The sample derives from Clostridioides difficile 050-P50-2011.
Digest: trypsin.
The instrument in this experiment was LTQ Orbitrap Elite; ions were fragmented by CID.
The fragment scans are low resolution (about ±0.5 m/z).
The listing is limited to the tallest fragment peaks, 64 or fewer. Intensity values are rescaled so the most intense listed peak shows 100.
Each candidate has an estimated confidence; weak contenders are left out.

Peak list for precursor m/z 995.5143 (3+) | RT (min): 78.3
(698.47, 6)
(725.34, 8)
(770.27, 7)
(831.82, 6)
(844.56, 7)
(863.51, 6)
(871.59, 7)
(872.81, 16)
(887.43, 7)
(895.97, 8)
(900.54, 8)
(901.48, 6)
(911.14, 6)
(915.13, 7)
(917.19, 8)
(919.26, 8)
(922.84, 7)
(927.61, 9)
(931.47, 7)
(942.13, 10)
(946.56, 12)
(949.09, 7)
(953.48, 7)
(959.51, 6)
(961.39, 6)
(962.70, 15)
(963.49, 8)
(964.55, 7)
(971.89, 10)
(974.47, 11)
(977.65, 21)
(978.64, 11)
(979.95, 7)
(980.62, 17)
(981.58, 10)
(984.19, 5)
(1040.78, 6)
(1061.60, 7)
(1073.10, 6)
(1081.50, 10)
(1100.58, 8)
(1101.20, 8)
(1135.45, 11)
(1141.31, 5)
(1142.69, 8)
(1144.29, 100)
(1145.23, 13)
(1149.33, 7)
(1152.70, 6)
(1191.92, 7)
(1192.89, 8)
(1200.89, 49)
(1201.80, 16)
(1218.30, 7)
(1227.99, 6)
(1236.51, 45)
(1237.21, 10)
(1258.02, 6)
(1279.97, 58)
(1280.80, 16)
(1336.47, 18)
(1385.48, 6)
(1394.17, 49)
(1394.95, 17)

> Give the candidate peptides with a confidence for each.
VVDLSALSEEVVLIAHDLTPSDTATM[Oxidation]NK 90%

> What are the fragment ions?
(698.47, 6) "b7"
(725.34, 8) "unknown"
(770.27, 7) "unknown"
(831.82, 6) "unknown"
(844.56, 7) "unknown"
(863.51, 6) "unknown"
(871.59, 7) "unknown"
(872.81, 16) "y16++"
(887.43, 7) "unknown"
(895.97, 8) "b17++"
(900.54, 8) "unknown"
(901.48, 6) "unknown"
(911.14, 6) "unknown"
(915.13, 7) "unknown"
(917.19, 8) "unknown"
(919.26, 8) "unknown"
(922.84, 7) "unknown"
(927.61, 9) "unknown"
(931.47, 7) "unknown"
(942.13, 10) "unknown"
(946.56, 12) "unknown"
(949.09, 7) "unknown"
(953.48, 7) "unknown"
(959.51, 6) "unknown"
(961.39, 6) "unknown"
(962.70, 15) "y27+++ or y18-H2O++"
(963.49, 8) "unknown"
(964.55, 7) "unknown"
(971.89, 10) "y18++"
(974.47, 11) "unknown"
(977.65, 21) "unknown"
(978.64, 11) "unknown"
(979.95, 7) "unknown"
(980.62, 17) "y9"
(981.58, 10) "y9 M+1"
(984.19, 5) "unknown"
(1040.78, 6) "unknown"
(1061.60, 7) "unknown"
(1073.10, 6) "unknown"
(1081.50, 10) "y10"
(1100.58, 8) "y20++"
(1101.20, 8) "unknown"
(1135.45, 11) "unknown"
(1141.31, 5) "unknown"
(1142.69, 8) "b11"
(1144.29, 100) "y21++"
(1145.23, 13) "unknown"
(1149.33, 7) "unknown"
(1152.70, 6) "b22++"
(1191.92, 7) "unknown"
(1192.89, 8) "unknown"
(1200.89, 49) "y22++"
(1201.80, 16) "unknown"
(1218.30, 7) "unknown"
(1227.99, 6) "unknown"
(1236.51, 45) "y23++"
(1237.21, 10) "unknown"
(1258.02, 6) "unknown"
(1279.97, 58) "y24++"
(1280.80, 16) "unknown"
(1336.47, 18) "y25++"
(1385.48, 6) "unknown"
(1394.17, 49) "y26++"
(1394.95, 17) "unknown"

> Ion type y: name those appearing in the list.
y9, y10, y16, y18, y20, y21, y22, y23, y24, y25 and y26.

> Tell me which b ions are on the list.
b7, b11, b17 and b22.

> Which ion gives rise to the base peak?
The peak at m/z 1144.29 is the ion y21++, which here means the last 21 residues (SEEVVLIAHDLTPSDTATMNK), charge 2+.

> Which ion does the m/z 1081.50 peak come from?
Identity of m/z 1081.50: y10 - the last 10 residues (TPSDTATMNK), charge 1+.